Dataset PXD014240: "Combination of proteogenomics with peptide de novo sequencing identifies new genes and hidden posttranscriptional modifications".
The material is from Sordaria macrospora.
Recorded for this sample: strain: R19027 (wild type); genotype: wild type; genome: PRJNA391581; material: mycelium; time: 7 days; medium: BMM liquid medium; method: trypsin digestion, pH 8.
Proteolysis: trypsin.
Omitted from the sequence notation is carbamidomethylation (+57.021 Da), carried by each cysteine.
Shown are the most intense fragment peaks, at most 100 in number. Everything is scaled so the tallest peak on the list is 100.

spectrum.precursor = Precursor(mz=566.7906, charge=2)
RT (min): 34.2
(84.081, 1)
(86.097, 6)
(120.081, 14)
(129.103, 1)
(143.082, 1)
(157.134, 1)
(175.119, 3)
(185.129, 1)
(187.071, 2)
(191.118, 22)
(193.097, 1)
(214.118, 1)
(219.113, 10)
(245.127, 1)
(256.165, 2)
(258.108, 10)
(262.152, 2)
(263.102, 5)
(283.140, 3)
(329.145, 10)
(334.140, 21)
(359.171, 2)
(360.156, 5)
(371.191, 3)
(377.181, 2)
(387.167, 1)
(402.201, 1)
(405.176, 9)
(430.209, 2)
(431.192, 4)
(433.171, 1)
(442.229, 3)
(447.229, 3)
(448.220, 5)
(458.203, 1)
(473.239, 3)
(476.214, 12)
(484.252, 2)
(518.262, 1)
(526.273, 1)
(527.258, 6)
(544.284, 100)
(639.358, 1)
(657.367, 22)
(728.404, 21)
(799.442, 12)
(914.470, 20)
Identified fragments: [(175.119, "y(1)"), (262.152, "y(2)"), (447.229, "y(4)"), (544.284, "y(5)"), (657.367, "y(6)"), (728.404, "y(7)"), (799.442, "y(8)"), (914.470, "y(9)"), (219.113, "b(2)"), (334.140, "b(3)"), (405.176, "b(4)"), (476.214, "b(5)"), (245.127, "y(2)-17"), (430.209, "y(4)-17"), (526.273, "y(5)-18"), (527.258, "y(5)-17"), (639.358, "y(6)-18"), (387.167, "b(4)-18"), (458.203, "b(5)-18"), (191.118, "a(2)"), (377.181, "a(4)"), (448.220, "a(5)"), (143.082, "AA internal"), (157.134, "AI-28 internal"), (185.129, "AI internal"), (187.071, "DA internal"), (256.165, "AAI internal"), (258.108, "DAA internal"), (263.102, "FD internal"), (283.140, "PGQ internal"), (371.191, "DAAI internal"), (86.097, "imm. L/I"), (120.081, "imm. F")]
Peptide: AFDAAIPGQSR (confident)
Chemical formula: C49H77N15O16 | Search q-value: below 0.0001 | Organism: Sordaria macrospora | Order not fixed by the main ion series: A1-F2, G8-Q9